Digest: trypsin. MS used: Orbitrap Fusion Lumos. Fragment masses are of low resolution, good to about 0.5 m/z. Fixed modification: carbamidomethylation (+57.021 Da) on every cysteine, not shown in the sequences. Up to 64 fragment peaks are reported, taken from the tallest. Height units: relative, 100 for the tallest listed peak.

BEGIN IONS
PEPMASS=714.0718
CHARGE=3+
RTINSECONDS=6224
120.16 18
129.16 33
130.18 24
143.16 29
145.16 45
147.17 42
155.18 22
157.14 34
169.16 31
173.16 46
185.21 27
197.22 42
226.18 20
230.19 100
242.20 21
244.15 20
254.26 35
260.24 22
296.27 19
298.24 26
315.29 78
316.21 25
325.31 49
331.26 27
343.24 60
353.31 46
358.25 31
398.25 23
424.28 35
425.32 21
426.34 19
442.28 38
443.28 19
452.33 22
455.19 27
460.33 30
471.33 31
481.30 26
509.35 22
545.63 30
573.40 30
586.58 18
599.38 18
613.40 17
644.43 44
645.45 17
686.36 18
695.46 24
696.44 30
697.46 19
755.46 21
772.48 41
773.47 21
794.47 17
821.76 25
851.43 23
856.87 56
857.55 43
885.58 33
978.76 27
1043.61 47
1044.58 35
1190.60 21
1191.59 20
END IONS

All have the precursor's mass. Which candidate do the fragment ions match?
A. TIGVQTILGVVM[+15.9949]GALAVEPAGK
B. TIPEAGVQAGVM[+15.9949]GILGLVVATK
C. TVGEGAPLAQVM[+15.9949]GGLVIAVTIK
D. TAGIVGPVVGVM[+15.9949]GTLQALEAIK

D

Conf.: firm
Ions assigned: 129.16 -> y1-18, 145.16 -> a2, 147.17 -> y1, 155.18 -> b2-18, 173.16 -> b2, 230.19 -> b3, 242.20 -> y2-18, 260.24 -> y2, 331.26 -> y3, 343.24 -> b4, 424.28 -> b5-18, 442.28 -> b5, 460.33 -> y4, 481.30 -> b6-18, 573.40 -> y5, 644.43 -> y6, 695.46 -> b8, 755.46 -> y7-17, 772.48 -> y7, 773.47 -> y7 M+1, 794.47 -> b9, 821.76 -> y16^2, 851.43 -> b10, 885.58 -> y8, 1043.61 -> y10, 1044.58 -> y10 M+1, 1190.60 -> y11